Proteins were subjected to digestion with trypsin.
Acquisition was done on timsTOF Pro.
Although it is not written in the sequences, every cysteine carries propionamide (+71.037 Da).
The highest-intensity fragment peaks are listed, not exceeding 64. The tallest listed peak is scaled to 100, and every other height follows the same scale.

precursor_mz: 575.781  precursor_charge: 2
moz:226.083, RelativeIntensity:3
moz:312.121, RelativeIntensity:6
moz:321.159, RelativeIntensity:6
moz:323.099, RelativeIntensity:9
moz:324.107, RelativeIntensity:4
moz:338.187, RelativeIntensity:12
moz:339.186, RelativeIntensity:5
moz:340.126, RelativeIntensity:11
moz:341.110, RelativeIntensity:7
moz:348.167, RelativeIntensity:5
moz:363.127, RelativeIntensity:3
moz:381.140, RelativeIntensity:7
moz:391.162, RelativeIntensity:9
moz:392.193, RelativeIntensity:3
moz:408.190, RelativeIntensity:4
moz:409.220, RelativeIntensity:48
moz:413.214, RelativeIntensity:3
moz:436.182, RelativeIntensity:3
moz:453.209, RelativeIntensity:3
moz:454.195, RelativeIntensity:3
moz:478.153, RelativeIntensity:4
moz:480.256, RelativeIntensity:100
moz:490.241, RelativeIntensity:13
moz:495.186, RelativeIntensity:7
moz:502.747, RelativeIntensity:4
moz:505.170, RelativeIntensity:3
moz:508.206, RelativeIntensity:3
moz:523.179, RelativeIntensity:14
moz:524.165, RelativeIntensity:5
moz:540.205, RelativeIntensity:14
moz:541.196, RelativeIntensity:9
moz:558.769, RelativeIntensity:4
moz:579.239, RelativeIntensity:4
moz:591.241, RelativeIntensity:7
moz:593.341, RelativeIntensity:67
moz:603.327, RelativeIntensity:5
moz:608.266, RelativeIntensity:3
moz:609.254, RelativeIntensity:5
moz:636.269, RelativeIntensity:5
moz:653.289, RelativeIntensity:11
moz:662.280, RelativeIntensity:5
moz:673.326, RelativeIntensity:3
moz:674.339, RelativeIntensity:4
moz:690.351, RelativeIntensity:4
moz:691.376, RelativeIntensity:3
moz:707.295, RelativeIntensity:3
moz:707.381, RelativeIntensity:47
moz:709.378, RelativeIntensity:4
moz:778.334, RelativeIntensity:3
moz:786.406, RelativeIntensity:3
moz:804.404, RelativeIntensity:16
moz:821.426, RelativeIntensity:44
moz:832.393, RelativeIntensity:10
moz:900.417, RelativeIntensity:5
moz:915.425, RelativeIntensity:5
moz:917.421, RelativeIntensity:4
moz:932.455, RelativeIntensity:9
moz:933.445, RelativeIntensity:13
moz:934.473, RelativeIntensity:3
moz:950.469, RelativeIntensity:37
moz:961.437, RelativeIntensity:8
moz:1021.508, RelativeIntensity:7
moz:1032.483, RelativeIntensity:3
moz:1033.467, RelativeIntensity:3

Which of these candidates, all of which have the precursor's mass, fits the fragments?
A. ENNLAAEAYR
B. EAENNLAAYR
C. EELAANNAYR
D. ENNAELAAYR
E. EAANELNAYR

Answer: B

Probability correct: 99%
Peak identities: b3-H2O = 312.121; y2-NH3 = 321.159; y3-NH3 = 392.193; y3 = 409.220; int NNLA = 413.214; y4 = 480.256; y9-NH3++ = 502.747; b5-H2O = 540.205; y5 = 593.341; b6-H2O = 653.289; y6-NH3 = 690.351; y6 = 707.381; y7-NH3 = 804.404; y7 = 821.426; y8-H2O = 932.455; y8-NH3 = 933.445; y8 = 950.469; y9 = 1021.508